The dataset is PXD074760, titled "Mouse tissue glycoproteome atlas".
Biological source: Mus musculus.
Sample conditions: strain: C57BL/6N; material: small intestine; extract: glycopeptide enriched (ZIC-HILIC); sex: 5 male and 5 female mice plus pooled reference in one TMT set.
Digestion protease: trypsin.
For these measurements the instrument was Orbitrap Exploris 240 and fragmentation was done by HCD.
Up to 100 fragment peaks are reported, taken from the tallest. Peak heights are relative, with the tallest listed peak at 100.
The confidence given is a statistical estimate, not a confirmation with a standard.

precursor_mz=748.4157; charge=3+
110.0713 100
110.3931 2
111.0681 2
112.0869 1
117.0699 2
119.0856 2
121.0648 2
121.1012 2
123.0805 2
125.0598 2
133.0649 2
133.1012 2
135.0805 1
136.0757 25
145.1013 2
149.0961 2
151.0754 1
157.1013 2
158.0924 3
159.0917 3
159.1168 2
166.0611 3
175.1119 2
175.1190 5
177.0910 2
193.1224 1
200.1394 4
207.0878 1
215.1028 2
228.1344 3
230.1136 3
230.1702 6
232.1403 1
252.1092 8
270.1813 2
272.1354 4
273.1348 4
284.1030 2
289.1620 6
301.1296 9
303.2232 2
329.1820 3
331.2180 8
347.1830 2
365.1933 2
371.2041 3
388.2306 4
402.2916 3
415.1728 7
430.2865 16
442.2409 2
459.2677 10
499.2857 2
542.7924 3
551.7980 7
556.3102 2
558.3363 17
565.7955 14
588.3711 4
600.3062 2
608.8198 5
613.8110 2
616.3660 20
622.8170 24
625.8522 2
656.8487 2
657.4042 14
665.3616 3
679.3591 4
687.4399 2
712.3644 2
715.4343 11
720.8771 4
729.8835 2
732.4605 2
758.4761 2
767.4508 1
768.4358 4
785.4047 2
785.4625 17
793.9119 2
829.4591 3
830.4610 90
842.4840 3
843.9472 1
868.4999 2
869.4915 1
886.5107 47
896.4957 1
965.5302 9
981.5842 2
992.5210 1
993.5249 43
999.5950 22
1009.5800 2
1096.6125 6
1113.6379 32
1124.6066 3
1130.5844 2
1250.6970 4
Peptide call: [TMT6plex]-TVWVDYHNITQVVAVGGR
Est. probability: 99%
Close rivals: -
Modifications: a TMT 6/10/11-plex tag on the N-terminus
Error: +8.5 ppm
Protein's organism: Mus musculus
Observed mass: 2242.225 Da
Assignments:
imm. H: 110.0713
imm. R-NH3: 112.0869
imm. Y: 136.0757
y1-NH3: 158.0924
imm. W: 159.0917
y1: 175.1190
internal-NI-CO: 200.1394
internal-VD: 215.1028
internal-NI: 228.1344
internal-TQ: 230.1136
tag ion: 230.1702
y2: 232.1403
internal-HN: 252.1092
internal-VVA: 270.1813
y3-NH3: 272.1354
internal-YH-CO: 273.1348
y3: 289.1620
internal-YH: 301.1296
a1: 303.2232
internal-NIT: 329.1820
b1: 331.2180
internal-HNI: 365.1933
y4-NH3: 371.2041
y4: 388.2306
a2: 402.2916
internal-YHN: 415.1728
b2: 430.2865
y5-NH3: 442.2409
y5: 459.2677
y6: 558.3363
b7(2+): 565.7955
a3: 588.3711
b8-H2O(2+): 613.8110
b3: 616.3660
b8(2+): 622.8170
y12(2+): 625.8522
y7: 657.4042
b9(2+): 679.3591
a4: 687.4399
b4: 715.4343
b10-H2O(2+): 720.8771
b10(2+): 729.8835
y8-NH3: 768.4358
b11-NH3(2+): 785.4047
y8: 785.4625
b11(2+): 793.9119
b5: 830.4610
y9-H2O: 868.4999
y9-NH3: 869.4915
y9: 886.5107
a6: 965.5302
y10-H2O: 981.5842
b6: 993.5249
y10: 999.5950
y11-NH3: 1096.6125
y11: 1113.6379
b7: 1130.5844
y12: 1250.6970